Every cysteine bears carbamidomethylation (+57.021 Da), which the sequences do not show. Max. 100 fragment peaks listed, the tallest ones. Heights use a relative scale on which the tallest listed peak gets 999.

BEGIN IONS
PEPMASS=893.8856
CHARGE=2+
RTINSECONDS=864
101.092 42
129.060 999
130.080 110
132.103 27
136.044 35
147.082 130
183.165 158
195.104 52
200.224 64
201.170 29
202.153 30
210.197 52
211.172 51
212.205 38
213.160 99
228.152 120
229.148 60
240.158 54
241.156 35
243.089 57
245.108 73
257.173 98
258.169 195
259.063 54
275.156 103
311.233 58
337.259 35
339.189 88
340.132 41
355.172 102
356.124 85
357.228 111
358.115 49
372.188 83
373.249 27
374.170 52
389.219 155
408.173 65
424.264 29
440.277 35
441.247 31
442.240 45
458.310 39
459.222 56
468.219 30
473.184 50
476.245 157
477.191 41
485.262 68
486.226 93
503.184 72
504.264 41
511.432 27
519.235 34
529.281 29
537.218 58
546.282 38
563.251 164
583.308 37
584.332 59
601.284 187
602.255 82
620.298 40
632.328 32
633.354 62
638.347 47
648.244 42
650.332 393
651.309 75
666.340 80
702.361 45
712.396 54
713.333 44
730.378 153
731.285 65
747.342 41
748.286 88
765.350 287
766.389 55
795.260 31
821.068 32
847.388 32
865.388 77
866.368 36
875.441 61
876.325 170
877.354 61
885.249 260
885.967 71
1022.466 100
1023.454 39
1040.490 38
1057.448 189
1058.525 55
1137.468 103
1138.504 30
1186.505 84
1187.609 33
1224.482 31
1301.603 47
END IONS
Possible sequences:
* KVEEDEYEDSSSNQK, secure
Molecular formula: C72H111N19O34
Monoisotopic mass: 1785.7541 Da
Precursor mass error: +1.4 ppm
Backbone bonds with an ion: 7 of 14
Residues the ladder does not order: K1-D5, Y7-E8, N13-K15
Peak annotations: y3 at 389.219, y4 at 476.245, y7 at 765.350, y9 at 1057.448, y10 at 1186.505, b5 at 601.284, b9 at 1137.468, b10 at 1224.482, y3-17 at 372.188, y4-17 at 459.222, y7-18 at 747.342, y7-18^2+ at 374.170, y8-17 at 877.354, b13-17^2+ at 748.286

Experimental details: Recorded for this sample: run type: standard. Precursor fragmentation: HCD. Sample: chemically synthesised peptides.